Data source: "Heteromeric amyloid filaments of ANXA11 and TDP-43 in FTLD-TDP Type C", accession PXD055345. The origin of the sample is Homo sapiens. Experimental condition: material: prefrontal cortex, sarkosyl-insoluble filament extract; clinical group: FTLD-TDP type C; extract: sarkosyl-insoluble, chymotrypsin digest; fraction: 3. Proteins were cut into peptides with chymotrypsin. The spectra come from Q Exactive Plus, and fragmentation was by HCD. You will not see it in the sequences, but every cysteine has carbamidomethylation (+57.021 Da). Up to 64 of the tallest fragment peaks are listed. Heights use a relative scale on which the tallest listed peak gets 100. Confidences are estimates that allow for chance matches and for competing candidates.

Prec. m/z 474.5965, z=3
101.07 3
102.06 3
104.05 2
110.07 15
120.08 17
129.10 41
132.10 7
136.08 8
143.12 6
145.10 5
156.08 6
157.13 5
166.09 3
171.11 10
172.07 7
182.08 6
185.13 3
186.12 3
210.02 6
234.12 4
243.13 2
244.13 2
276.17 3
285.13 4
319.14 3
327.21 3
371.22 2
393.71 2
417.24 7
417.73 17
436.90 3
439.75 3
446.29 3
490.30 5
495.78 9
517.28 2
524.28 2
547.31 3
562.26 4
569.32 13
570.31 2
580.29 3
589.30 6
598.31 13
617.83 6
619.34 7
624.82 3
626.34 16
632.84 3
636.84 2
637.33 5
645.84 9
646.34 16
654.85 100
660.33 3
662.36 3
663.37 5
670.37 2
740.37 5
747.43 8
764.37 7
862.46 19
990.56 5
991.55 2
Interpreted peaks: 102.06: E immonium; 120.08: F immonium; 132.10: y1; 143.12: a2; 171.11: b2; 172.07: GN internal; 244.13: KD internal; 276.17: FK internal; 319.14: GNF internal; 393.71: b7-NH3^2+; 436.90: y11^3+; 490.30: y4; 495.78: y8^2+; 569.32: y9^2+; 617.83: y10-NH3^2+; 619.34: y5; 626.34: y10^2+; 636.84: b11-H2O^2+; 637.33: b11-NH3^2+; 645.84: b11^2+; 646.34: y11-NH3^2+; 654.85: y11^2+; 747.43: y6; 862.46: y7; 990.56: y8
Ranked matches:
- LGNFKDKERTTI: 99%
Modified residues: none
Formula: C62H104N18O20
Calculated mass: 1420.7674 Da
Precursor mass error: +0.2 ppm
Matched intensity: 56%
Bonds covered: 9 of 11
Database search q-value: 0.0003
Taxon: Homo sapiens
Observed mass: 1420.768 Da
Termini: one end was not made by the enzyme